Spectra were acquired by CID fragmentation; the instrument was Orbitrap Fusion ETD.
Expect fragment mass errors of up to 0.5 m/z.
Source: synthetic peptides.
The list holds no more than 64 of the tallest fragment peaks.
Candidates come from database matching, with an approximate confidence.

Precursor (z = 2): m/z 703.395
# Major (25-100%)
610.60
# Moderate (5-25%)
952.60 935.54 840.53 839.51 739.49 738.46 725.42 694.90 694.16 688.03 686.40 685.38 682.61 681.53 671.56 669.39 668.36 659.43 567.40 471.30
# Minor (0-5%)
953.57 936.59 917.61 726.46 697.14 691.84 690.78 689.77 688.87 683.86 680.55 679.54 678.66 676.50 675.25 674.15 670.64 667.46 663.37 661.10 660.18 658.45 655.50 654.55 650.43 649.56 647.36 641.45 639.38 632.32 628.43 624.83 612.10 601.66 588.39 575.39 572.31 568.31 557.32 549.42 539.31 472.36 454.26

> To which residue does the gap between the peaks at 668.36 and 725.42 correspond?
Gap: 57.06 | Match: glycine (G) | Residue mass: 57.02

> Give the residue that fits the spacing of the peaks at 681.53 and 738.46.
Gap of 56.93 observed, consistent with residue mass 57.02 for glycine (G).

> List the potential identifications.
  GEPGLLTGPLPAQR | firm, 99%

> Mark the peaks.
471.30 y4, 681.53 y6 +PL, 738.46 y7 +G, 839.51 y8 +T, 952.60 y9 +L, 610.60 y12(2+) +PGL, 668.36 b7, 725.42 b8 +G, 935.54 b10 +PL, 650.43 b7-H2O, 567.40 b6 or y5-NH3, 472.36 y4 iso1, 669.39 b7 iso1, 682.61 y6 iso1, 726.46 b8 iso1, 739.49 y7 iso1, 840.53 y8 iso1, 936.59 b10 iso1, 953.57 y9 iso1